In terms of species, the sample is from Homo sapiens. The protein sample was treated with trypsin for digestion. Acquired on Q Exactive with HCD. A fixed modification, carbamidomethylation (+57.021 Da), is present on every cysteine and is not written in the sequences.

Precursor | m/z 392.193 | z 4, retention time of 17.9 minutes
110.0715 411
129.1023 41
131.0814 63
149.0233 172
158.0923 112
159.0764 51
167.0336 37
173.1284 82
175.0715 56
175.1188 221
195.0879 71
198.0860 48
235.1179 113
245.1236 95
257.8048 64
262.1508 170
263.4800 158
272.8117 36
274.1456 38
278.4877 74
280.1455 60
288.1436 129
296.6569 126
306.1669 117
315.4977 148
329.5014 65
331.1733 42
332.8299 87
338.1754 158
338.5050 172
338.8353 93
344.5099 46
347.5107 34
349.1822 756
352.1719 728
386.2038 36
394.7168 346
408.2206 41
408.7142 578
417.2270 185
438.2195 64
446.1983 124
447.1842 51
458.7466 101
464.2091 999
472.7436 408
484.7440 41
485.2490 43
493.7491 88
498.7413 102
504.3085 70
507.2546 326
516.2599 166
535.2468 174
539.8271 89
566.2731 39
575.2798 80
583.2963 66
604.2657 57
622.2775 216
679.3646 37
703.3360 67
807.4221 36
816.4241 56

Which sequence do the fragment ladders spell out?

With a charge of 4+, the precursor at m/z 392.193 amounts to 1564.743 Da as a neutral molecule.

y series, reading in from the C-terminus, initial value water plus a proton (19.018):
y1 175.1188: +156.1010 = R
y2 262.1508: +87.0320 = S
y3 349.1822: +87.0314 = S
y4 464.2091: +115.0269 = D
y5 535.2468: +71.0377 = A
y6 622.2775: +87.0307 = S
From the end of the y ladder to the whole peptide (MH+): 943.47 = an unresolved gap

b ions read from the N-terminal end; the starting point is a proton (1.007):
b2 195.0879: +194.0806 = a gap that fits G + H (order open)
b4 438.2195: +243.1316 = a gap that fits D + K, or R + S (order open)
b5 575.2798: +137.0603 = H
b6 703.3360: +128.0562 = Q
b7 816.4241: +113.0881 = L/I

Across the two ladders, b 816.4241 to the complement of y 622.2775: 128.06 = Q

Result: (194.0806 Da)(243.1316 Da)HQLQSADSSR, incomplete where a mass is shown. L stands for leucine or isoleucine, which have the same mass.

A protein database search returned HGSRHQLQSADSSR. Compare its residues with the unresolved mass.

The gap of 194.0806 is HG, calculated 194.080.
The gap of 243.1316 is SR, calculated 243.133.
Peptide mass: 1564.745 Da (calculated).

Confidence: 0.99
Labelled peaks: 175.1188 is y1 +R | 262.1508 is y2 +S | 349.1822 is y3 +S | 464.2091 is y4 +D | 535.2468 is y5 +A | 622.2775 is y6 +S | 195.0879 is b2 +HG | 438.2195 is b4 +SR | 575.2798 is b5 +H | 288.1436 is b5(2+) | 703.3360 is b6 +Q | 352.1719 is b6(2+) | 235.1179 is b6(3+) | 816.4241 is b7 +L | 408.7142 is b7(2+) | 272.8117 is b7(3+) | 472.7436 is b8(2+) +Q | 315.4977 is b8(3+) | 516.2599 is b9(2+) +S | 344.5099 is b9(3+) | 158.0923 is y1-NH3 | 245.1236 is y2-NH3 | 331.1733 is y3-H2O | 446.1983 is y4-H2O | 447.1842 is y4-NH3 | 604.2657 is y6-H2O | 507.2546 is b9-H2O(2+) | 131.0814 is internal SA-CO | 159.0764 is internal SA | 175.0715 is internal SS | 110.0715 is immonium H